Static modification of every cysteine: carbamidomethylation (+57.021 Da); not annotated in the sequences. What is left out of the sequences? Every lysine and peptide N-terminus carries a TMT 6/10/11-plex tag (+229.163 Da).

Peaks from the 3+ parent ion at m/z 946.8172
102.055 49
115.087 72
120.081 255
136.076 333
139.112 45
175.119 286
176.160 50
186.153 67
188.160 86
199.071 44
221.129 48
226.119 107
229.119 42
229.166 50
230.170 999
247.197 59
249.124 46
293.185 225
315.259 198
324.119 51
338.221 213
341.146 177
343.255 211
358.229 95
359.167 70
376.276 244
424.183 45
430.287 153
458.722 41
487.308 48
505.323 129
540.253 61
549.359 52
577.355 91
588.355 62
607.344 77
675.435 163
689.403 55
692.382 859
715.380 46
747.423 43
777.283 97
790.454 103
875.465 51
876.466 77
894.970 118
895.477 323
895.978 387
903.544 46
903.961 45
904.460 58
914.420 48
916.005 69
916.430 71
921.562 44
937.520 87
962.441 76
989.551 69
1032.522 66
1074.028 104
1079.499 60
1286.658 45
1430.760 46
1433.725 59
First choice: ISFDPQDTFESEFYLDE[+14.0157]KR, 90%
PTMs: methylation on E17
Formula: C124[13C]8H194N26[15N]2O41
Calculated monoisotopic mass: 2837.4165 Da
Precursor mass error: +4.7 ppm
Matched intensity: 58%
Cleavages seen: 10 of 18
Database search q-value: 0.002
Identified fragments: immonium E (102.055); immonium F (120.081); immonium Y (136.076); y1 (175.119); internal-TF-CO (221.129); internal-PQ (226.119); internal-LD (229.119); tag ion (230.170); internal-TF (249.124); a1 (315.259); y3 2+ (338.221); internal-DPQ (341.146); b1 (343.255); b2 (430.287); a3 (549.359); b3 (577.355); y7 2+ (607.344); y3 (675.435); b4 (692.382); y9 2+ (715.380); y5 (903.544); y12 2+ (903.961); y12 2+ 13C (904.460); b7 (1032.522); y15 2+ (1074.028)

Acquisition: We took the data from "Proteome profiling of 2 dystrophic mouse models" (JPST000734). Taxon: Mus musculus. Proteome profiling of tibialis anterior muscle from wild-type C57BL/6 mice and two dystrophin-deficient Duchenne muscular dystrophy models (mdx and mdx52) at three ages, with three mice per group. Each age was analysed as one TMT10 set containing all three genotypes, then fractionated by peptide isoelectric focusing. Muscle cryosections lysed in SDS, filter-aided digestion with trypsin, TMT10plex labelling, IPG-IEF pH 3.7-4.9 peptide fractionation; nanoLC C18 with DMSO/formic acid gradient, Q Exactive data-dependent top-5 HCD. Digested with trypsin. The measurements used Q Exactive as the mass spectrometer and HCD for fragmentation.